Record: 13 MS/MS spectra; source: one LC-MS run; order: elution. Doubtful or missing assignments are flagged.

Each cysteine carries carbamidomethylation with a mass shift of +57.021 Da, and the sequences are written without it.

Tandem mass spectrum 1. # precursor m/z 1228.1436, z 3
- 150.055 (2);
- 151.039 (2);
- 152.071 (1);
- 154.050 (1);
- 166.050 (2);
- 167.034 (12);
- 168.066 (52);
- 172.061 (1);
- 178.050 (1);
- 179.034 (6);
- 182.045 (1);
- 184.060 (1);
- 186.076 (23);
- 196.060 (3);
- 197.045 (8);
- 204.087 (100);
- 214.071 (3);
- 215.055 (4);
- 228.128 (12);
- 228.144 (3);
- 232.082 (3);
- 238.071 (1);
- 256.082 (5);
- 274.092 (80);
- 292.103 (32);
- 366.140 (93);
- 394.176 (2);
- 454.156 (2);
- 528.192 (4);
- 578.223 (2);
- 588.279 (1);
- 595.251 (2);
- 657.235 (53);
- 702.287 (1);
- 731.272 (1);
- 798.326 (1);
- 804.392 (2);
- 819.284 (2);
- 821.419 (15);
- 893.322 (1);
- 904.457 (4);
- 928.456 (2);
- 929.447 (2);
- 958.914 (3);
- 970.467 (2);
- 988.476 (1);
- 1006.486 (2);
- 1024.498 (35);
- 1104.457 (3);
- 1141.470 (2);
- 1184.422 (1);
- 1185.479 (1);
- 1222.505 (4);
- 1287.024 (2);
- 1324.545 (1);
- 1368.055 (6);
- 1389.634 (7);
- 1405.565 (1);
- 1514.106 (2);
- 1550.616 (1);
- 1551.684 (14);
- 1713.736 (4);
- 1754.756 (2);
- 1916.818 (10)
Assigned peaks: HexNAc-2H2O oxonium = 168.07, HexNAc-H2O oxonium = 186.08, HexNAc oxonium = 204.09, NeuAc-H2O oxonium = 274.09, NeuAc oxonium = 292.10, HexHexNAc oxonium = 366.14, y3 = 394.18, Hex2HexNAc oxonium = 528.19, y5-NH3 = 578.22, b5 = 588.28, y5 = 595.25, HexHexNAcNeuAc oxonium = 657.24, Y0 = 821.42, Y1 = 1024.50, Y3 = 1389.63, Y4 = 1551.68, Y5 = 1713.74
Sequences that fit: {"LISN(HexNAc5Hex6NeuAc3)CSK": "90%"}
Elemental formula: C142H236N18O91S | Cleavages seen: 3 of 6

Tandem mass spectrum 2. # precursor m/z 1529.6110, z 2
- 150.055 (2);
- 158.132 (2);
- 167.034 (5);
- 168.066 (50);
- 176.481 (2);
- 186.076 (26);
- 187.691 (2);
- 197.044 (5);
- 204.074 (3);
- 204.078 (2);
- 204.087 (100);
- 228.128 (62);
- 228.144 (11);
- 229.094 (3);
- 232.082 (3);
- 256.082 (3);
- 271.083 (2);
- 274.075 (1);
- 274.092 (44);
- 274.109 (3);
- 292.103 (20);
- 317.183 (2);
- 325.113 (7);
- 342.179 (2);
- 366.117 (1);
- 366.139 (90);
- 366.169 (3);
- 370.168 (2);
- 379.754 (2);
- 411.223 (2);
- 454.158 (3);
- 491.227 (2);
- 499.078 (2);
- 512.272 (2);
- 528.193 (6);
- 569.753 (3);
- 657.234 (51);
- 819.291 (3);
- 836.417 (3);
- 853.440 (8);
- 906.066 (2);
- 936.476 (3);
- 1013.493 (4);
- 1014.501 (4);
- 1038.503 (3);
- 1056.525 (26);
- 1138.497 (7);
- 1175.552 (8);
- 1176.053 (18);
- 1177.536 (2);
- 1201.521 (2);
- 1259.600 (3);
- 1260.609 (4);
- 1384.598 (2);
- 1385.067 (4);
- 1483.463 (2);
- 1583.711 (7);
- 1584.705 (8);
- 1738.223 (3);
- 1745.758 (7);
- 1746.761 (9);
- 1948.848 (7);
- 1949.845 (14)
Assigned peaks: HexNAc-2H2O oxonium = 168.07, HexNAc-H2O oxonium = 186.08, HexNAc oxonium = 204.09, b2 = 229.09, NeuAc-H2O oxonium = 274.09, NeuAc oxonium = 292.10, b3 = 342.18, HexHexNAc oxonium = 366.14, internal TTY = 366.17, y3 = 411.22, y4 = 512.27, Hex2HexNAc oxonium = 528.19, HexHexNAcNeuAc oxonium = 657.23, Y0 = 853.44, Y1 = 1056.53, Y2 = 1259.60, Y2 iso1 = 1260.61, Y4 = 1583.71, Y4 iso1 = 1584.71, Y5 = 1745.76, Y5 iso1 = 1746.76
Sequences that fit: {"NN(HexNAc4Hex5NeuAc2)LTTYK": "90%"}
Elemental formula: C121H196N16O74 | Cleavages seen: 3 of 6

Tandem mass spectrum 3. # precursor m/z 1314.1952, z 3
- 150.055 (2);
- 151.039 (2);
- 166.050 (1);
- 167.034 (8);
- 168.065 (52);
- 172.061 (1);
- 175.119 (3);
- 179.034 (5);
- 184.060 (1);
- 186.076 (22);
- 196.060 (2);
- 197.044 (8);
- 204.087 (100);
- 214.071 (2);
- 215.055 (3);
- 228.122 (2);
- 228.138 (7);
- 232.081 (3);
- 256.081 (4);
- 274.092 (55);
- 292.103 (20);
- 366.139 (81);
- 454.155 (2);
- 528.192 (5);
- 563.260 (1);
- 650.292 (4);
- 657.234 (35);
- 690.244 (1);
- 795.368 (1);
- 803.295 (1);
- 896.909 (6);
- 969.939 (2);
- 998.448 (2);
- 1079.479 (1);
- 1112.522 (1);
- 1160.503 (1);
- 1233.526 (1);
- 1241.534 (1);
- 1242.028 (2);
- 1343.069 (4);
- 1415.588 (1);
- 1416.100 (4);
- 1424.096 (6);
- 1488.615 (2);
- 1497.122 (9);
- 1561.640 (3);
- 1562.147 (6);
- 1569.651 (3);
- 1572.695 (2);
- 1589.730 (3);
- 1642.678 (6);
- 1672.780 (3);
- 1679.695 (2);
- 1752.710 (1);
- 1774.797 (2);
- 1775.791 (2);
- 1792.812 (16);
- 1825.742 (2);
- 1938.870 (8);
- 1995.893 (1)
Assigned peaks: HexNAc-2H2O oxonium = 168.07, y1 = 175.12, HexNAc-H2O oxonium = 186.08, HexNAc oxonium = 204.09, NeuAc-H2O oxonium = 274.09, NeuAc oxonium = 292.10, HexHexNAc oxonium = 366.14, Hex2HexNAc oxonium = 528.19, y4 = 563.26, y5 = 650.29, HexHexNAcNeuAc oxonium = 657.23, Y0 2+ = 795.37, Y1 2+ = 896.91, Y1+Fuc 2+ = 969.94, Y2 2+ = 998.45, Y3 2+ = 1079.48, Y4 2+ = 1160.50, Y5 2+ = 1241.53, Y5 2+ iso1 = 1242.03, Y0 = 1589.73, Y1 = 1792.81, Y1+Fuc = 1938.87, Y2 = 1995.89
Sequences that fit: {"LQNNENN(HexNAc4Hex5Fuc1NeuAc2)ISCVER": "90%"}
Elemental formula: C152H250N28O90S | Cleavages seen: 3 of 12

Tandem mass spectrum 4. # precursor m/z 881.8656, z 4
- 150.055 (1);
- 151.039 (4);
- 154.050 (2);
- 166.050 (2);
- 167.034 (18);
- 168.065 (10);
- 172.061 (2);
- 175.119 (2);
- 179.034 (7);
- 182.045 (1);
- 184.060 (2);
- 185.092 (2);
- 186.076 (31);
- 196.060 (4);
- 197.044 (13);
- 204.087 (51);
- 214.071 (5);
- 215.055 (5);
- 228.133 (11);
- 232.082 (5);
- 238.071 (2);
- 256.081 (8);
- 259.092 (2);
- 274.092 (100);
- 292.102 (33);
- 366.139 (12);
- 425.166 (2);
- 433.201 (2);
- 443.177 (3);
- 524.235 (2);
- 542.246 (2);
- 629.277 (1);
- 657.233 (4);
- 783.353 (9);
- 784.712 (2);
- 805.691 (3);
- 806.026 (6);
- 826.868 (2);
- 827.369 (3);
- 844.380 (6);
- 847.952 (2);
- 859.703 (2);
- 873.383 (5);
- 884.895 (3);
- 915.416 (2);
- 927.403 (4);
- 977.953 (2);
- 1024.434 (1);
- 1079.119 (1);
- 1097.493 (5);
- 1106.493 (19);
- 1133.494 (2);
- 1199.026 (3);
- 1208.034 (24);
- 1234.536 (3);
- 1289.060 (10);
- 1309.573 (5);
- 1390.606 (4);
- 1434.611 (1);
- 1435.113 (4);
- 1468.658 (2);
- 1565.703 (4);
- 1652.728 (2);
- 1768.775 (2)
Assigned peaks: HexNAc-2H2O oxonium = 168.07, y1 = 175.12, internal SP = 185.09, HexNAc-H2O oxonium = 186.08, HexNAc oxonium = 204.09, b2 = 259.09, NeuAc-H2O oxonium = 274.09, NeuAc oxonium = 292.10, HexHexNAc oxonium = 366.14, y3 = 433.20, b4-H2O = 443.18, b5-H2O = 542.25, b6-H2O = 629.28, HexHexNAcNeuAc oxonium = 657.23, y14 2+ = 783.35, Y1 3+ = 805.69, Y1 3+ iso1 = 806.03, y15 2+ = 826.87, y15 2+ iso1 = 827.37, y7 = 844.38, y8 = 915.42, Y0 2+ = 1106.49, y10 = 1133.49, Y1 2+ = 1208.03, y11 = 1234.54, y13 = 1468.66, y14 = 1565.70, y15 = 1652.73
Sequences that fit: {"EETTVSPPHTSMAPAQDEER, carrying O-linked sugar of composition HexNAc2Hex2NeuAc2 (+1312.455 Da) at an undetermined site": "90%"}

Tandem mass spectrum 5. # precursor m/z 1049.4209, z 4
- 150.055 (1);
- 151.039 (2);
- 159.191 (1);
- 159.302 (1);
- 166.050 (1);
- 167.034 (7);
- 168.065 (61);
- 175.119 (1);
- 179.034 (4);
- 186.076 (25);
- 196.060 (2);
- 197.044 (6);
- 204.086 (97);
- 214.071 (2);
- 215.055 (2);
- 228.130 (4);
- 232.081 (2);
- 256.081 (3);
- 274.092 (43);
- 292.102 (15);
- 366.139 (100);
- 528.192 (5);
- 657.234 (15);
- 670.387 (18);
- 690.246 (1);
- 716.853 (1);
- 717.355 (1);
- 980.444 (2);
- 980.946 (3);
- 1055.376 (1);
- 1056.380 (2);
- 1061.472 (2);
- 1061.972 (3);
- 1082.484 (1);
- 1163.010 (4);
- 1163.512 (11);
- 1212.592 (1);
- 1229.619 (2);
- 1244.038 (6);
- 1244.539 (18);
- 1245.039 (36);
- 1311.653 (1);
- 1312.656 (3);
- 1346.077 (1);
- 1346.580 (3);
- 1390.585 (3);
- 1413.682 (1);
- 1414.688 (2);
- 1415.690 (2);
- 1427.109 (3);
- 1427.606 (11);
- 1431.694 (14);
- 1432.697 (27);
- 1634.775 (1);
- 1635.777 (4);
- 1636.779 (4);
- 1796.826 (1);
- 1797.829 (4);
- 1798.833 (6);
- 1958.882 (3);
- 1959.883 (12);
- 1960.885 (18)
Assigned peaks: HexNAc-2H2O oxonium = 168.07, y1 = 175.12, HexNAc-H2O oxonium = 186.08, HexNAc oxonium = 204.09, NeuAc-H2O oxonium = 274.09, NeuAc oxonium = 292.10, HexHexNAc oxonium = 366.14, Hex2HexNAc oxonium = 528.19, HexHexNAcNeuAc oxonium = 657.23, y6 = 670.39, Y1 = 1431.69, Y2 = 1634.78, Y3 = 1796.83, Y4 = 1958.88
Sequences that fit: {"ENISDPTSPLR with an N-glycan of about 2966 Da, composition not settled": "90%"}

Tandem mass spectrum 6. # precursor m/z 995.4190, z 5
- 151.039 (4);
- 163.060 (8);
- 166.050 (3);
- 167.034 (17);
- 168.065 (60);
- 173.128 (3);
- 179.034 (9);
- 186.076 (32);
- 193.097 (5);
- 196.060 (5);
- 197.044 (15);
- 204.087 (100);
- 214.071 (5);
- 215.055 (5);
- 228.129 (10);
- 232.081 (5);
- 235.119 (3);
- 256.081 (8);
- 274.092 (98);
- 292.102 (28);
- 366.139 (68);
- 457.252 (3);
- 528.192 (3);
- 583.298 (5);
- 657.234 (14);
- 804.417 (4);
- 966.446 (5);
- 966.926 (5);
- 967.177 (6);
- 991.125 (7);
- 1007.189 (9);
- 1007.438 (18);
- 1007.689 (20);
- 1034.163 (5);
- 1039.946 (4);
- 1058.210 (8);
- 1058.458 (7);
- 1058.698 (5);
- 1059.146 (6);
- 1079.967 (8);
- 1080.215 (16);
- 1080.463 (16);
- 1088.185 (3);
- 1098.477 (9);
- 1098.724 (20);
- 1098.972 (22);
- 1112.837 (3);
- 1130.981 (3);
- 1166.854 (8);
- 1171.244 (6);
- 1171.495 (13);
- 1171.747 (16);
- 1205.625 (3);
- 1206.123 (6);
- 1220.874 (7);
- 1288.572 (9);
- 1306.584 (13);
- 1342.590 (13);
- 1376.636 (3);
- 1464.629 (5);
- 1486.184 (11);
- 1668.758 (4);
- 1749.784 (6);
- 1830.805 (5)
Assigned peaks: none
Sequences that fit: unknown

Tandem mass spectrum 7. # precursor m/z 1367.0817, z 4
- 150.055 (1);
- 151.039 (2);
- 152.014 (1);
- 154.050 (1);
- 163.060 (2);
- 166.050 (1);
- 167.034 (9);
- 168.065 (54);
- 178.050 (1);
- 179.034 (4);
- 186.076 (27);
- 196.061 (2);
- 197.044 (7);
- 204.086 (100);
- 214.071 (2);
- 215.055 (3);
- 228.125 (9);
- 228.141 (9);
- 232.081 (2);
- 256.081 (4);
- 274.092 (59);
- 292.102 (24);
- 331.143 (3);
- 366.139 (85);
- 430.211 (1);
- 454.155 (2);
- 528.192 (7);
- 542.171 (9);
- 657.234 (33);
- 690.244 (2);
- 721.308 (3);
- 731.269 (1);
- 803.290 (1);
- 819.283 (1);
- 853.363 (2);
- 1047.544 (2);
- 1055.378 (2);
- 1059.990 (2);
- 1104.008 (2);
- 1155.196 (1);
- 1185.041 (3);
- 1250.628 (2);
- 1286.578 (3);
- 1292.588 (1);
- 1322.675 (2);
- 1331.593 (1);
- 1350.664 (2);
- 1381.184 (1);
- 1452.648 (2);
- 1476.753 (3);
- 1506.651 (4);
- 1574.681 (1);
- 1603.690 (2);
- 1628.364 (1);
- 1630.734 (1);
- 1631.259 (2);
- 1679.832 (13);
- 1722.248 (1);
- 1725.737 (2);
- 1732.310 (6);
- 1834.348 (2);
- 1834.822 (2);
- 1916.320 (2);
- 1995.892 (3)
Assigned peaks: none
Sequences that fit: no reliable match

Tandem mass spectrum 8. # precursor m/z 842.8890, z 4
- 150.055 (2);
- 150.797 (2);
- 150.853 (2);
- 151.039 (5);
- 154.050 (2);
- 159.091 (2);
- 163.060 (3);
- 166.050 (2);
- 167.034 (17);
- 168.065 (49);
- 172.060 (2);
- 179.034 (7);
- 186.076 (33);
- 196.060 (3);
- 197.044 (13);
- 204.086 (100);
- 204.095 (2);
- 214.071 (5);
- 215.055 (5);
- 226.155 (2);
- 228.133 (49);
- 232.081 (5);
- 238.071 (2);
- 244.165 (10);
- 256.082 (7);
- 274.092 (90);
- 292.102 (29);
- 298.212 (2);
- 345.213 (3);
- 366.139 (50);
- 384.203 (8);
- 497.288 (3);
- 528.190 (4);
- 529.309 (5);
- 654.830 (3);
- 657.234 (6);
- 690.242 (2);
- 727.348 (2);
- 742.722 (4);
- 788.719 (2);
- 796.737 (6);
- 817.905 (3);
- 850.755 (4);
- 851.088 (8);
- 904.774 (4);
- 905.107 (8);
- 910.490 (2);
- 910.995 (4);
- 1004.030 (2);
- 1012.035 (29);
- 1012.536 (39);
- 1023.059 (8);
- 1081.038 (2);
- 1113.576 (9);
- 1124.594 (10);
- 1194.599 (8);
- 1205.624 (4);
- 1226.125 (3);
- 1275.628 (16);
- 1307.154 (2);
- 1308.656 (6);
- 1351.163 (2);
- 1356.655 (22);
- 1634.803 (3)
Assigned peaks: immonium W = 159.09, HexNAc-2H2O oxonium = 168.07, HexNAc-H2O oxonium = 186.08, HexNAc oxonium = 204.09, y2-H2O = 226.16, y2 = 244.17, NeuAc-H2O oxonium = 274.09, NeuAc oxonium = 292.10, y3 = 345.21, HexHexNAc oxonium = 366.14, b3 = 384.20, b4 = 497.29, Hex2HexNAc oxonium = 528.19, HexHexNAcNeuAc oxonium = 657.23, Y2 3+ = 742.72, Y3 3+ = 796.74, Y4 3+ = 850.76, Y4 3+ iso1 = 851.09, Y5 3+ = 904.77, Y5 3+ iso1 = 905.11, Y0 2+ = 910.49, Y0 2+ iso1 = 911.00, Y1 2+ = 1012.04, Y1 2+ iso1 = 1012.54, Y2 2+ = 1113.58, Y3 2+ = 1194.60, Y4 2+ = 1275.63, Y5 2+ = 1356.66
Sequences that fit: {"VFHIHN(HexNAc3Hex4NeuAc1)ESWVLLTPK": "90%"}
Elemental formula: C146H226N26O64 | Cleavages seen: 4 of 14

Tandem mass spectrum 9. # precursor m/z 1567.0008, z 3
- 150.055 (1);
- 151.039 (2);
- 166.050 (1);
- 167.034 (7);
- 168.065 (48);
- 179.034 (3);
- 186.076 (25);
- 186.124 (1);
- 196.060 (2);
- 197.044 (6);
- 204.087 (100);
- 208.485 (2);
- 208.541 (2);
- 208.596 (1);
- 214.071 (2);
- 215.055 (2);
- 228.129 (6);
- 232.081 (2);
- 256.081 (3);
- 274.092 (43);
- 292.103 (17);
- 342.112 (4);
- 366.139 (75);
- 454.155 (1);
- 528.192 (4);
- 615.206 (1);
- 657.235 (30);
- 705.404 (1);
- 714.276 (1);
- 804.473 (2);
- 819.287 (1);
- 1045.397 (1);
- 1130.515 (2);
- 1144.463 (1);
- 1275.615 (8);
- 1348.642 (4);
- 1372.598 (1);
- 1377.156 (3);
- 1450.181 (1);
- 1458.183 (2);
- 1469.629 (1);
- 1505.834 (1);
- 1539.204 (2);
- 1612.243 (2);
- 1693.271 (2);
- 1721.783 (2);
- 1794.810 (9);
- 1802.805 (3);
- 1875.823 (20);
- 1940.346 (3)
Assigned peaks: HexNAc-2H2O oxonium = 168.07, HexNAc-H2O oxonium = 186.08, internal GK = 186.12, HexNAc oxonium = 204.09, NeuAc-H2O oxonium = 274.09, NeuAc oxonium = 292.10, y2 = 342.11, HexHexNAc oxonium = 366.14, Hex2HexNAc oxonium = 528.19, y5 = 615.21, HexHexNAcNeuAc oxonium = 657.24, b7 = 705.40, y6 = 714.28, b8 = 804.47, y9 = 1045.40, y10 = 1144.46, Y1 2+ = 1275.62, Y1+Fuc 2+ = 1348.64, Y2 2+ = 1377.16, Y2+Fuc 2+ = 1450.18, Y3 2+ = 1458.18, Y4 2+ = 1539.20
Sequences that fit: {"LAGKPTHVN(HexNAc4Hex5Fuc1NeuAc2)VSVVMAEVDGTCY as its M+1 isotope": "90%"}
Elemental formula: C191H309N33O98S2 | Cleavages seen: 7 of 21

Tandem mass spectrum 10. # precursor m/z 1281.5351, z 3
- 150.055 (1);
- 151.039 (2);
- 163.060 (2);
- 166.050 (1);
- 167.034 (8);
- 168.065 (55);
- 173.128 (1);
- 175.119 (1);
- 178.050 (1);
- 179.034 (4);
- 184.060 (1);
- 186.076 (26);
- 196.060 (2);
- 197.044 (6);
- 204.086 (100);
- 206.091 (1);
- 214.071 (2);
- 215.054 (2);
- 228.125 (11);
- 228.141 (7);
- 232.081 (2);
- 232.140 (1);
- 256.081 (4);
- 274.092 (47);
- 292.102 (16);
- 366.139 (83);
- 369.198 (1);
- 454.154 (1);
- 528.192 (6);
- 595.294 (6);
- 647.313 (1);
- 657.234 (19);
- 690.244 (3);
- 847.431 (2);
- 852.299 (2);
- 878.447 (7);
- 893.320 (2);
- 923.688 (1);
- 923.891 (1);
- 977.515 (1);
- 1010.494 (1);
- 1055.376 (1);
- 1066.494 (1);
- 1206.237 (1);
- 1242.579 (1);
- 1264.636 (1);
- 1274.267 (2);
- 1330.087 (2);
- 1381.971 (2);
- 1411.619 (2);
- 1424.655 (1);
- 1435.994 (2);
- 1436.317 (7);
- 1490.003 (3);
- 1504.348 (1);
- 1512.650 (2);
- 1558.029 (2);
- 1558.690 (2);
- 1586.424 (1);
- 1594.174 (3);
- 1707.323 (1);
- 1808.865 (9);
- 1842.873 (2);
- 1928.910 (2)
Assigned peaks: HexNAc-2H2O oxonium = 168.07, HexNAc-H2O oxonium = 186.08, HexNAc oxonium = 204.09, NeuAc-H2O oxonium = 274.09, NeuAc oxonium = 292.10, HexHexNAc oxonium = 366.14, Hex2HexNAc oxonium = 528.19, y5 = 647.31, HexHexNAcNeuAc oxonium = 657.23, y7 = 847.43, y8 = 1010.49, Y1 2+ = 1066.49, Y4 2+ = 1330.09, Y0 = 1928.91
Sequences that fit: {"N(HexNAc4Hex5NeuAc1)LTDFAEQYSIQDWAK": "90%"}
Elemental formula: C160H244N26O82 | Cleavages seen: 3 of 15

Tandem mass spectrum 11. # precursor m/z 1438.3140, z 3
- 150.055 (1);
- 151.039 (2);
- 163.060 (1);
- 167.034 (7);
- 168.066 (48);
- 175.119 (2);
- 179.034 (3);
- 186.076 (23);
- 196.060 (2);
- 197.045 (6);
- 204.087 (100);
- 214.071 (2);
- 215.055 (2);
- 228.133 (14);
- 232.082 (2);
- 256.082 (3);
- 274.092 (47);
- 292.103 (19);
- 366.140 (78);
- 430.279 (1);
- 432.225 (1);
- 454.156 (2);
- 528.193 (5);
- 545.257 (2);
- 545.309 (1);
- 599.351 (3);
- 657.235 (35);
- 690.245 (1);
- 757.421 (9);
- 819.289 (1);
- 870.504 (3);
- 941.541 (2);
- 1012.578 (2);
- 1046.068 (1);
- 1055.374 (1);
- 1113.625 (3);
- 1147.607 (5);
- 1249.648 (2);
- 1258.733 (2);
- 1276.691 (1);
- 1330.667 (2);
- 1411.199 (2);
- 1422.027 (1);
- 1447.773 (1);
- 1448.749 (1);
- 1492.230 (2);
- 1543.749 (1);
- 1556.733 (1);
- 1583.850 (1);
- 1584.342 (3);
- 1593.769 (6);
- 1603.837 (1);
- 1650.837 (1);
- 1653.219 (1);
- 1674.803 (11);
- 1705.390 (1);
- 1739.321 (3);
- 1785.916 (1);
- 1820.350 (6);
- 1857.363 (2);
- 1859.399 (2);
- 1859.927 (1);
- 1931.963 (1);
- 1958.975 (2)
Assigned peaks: HexNAc-2H2O oxonium = 168.07, y1 = 175.12, HexNAc-H2O oxonium = 186.08, HexNAc oxonium = 204.09, internal GVA = 228.13, NeuAc-H2O oxonium = 274.09, NeuAc oxonium = 292.10, HexHexNAc oxonium = 366.14, y4 = 430.28, b5 = 432.23, Hex2HexNAc oxonium = 528.19, b6 = 545.31, HexHexNAcNeuAc oxonium = 657.24, y7 = 757.42, y8 = 870.50, y9 = 941.54, y10 = 1012.58, Y0 2+ = 1046.07, y11 = 1113.63, Y1 2+ = 1147.61, y12 = 1276.69, Y4 2+ = 1411.20, Y5 2+ = 1492.23, b19-H2O = 1785.92
Sequences that fit: {"GFGVAIVGNYTAALPTEAALR, glycosylated (about 2222 Da of glycan, composition uncertain)": "90%"}

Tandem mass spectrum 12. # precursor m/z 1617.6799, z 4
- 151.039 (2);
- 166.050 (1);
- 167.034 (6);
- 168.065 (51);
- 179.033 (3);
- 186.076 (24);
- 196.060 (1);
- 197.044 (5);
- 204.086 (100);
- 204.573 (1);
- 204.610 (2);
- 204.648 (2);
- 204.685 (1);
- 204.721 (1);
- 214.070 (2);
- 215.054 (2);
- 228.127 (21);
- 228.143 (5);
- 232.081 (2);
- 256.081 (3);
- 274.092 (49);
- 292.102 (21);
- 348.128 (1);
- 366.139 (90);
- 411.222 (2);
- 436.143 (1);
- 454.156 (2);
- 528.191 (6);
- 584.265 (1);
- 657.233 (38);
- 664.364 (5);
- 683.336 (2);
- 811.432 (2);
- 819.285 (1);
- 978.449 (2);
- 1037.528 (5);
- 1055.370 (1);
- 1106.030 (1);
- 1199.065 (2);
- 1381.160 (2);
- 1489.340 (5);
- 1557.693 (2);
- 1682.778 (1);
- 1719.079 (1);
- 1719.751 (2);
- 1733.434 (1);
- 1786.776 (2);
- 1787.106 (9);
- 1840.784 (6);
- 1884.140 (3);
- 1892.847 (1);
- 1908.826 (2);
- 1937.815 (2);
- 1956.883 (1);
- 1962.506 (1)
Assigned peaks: HexNAc-2H2O oxonium = 168.07, HexNAc-H2O oxonium = 186.08, HexNAc oxonium = 204.09, NeuAc-H2O oxonium = 274.09, NeuAc oxonium = 292.10, HexHexNAc oxonium = 366.14, y3 = 411.22, Hex2HexNAc oxonium = 528.19, b7 = 584.27, HexHexNAcNeuAc oxonium = 657.23, y6 = 664.36, b8 = 683.34, y7 = 811.43, y17 2+ = 978.45, y9 = 1037.53, y20 2+ = 1106.03, y21 2+ = 1199.07, Y1 3+ = 1489.34, y15 = 1682.78, Y5 3+ = 1719.08
Sequences that fit: {"GDSGGPLVCM(ox)DANN(HexNAc4Hex5NeuAc2)VTYVWGVVSWGENCGKPEFPGVYTK": "90%"}
Elemental formula: C272H412N54O121S3 | Cleavages seen: 10 of 38

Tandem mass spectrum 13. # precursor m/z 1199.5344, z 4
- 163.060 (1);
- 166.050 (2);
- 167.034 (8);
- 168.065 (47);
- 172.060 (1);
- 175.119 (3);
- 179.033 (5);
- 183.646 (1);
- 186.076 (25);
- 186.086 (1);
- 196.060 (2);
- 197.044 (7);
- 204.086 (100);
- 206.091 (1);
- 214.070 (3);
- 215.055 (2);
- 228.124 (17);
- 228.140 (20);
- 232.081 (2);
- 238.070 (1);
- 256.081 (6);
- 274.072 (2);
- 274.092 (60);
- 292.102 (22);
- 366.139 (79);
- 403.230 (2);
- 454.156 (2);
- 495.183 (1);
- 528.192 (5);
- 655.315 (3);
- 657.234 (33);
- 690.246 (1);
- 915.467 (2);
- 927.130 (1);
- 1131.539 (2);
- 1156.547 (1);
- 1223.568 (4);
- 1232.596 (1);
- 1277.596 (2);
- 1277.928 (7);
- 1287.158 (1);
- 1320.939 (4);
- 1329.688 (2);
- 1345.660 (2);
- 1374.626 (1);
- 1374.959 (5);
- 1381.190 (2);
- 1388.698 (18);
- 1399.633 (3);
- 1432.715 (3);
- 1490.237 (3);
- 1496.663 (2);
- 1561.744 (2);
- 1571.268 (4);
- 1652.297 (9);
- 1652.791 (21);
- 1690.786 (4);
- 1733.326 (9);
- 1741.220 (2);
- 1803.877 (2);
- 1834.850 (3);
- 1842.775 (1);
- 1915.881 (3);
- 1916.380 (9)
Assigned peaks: HexNAc-2H2O oxonium = 168.07, y1 = 175.12, HexNAc-H2O oxonium = 186.08, HexNAc oxonium = 204.09, NeuAc-H2O oxonium = 274.09, NeuAc oxonium = 292.10, HexHexNAc oxonium = 366.14, y3 = 403.23, Hex2HexNAc oxonium = 528.19, y5 = 655.32, HexHexNAcNeuAc oxonium = 657.23, y7 = 915.47, y9 = 1131.54, y10 = 1232.60, Y0 2+ = 1287.16, y11 = 1345.66, Y1 2+ = 1388.70, y12 = 1432.72, Y2 2+ = 1490.24, y13 = 1561.74, Y3 2+ = 1571.27, Y4 2+ = 1652.30, Y4 2+ iso1 = 1652.79, y14 = 1690.79, Y5 2+ = 1733.33, y15 = 1803.88
Sequences that fit: {"VTQNLTLIEESLTSEFIHDIDR with an N-glycan of about 2222 Da, composition not settled": "90%"}

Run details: Conditions of this sample: material: serum. Enzyme: trypsin. Fragmented by HCD.